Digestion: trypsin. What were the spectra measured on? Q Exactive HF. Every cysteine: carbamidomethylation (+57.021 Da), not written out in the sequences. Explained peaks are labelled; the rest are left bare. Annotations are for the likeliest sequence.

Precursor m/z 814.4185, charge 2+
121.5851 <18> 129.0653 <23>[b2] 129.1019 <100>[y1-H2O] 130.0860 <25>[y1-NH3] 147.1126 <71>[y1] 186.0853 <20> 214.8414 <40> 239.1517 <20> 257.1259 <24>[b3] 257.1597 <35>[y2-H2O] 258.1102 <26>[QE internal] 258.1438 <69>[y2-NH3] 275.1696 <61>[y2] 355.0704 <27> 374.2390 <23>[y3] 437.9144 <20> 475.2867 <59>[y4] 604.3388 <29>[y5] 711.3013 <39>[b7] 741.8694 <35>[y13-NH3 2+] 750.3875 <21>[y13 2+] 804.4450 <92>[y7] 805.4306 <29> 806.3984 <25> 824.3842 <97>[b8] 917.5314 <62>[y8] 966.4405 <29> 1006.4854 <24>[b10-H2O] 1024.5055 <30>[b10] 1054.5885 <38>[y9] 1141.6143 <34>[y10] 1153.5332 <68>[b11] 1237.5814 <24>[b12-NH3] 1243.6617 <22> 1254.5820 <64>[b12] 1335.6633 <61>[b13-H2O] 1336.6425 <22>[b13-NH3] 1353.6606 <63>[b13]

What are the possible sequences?
GAQETSHITVETVQK (very strong, 99%)

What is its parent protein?
Calponin-homology (CH) domain-containing protein (A0A7M7QGZ6), residues 2308 to 2322 (other genes whose proteins hold it: 4).

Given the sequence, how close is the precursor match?
Expected m/z 814.4179; deviation +0.7 ppm.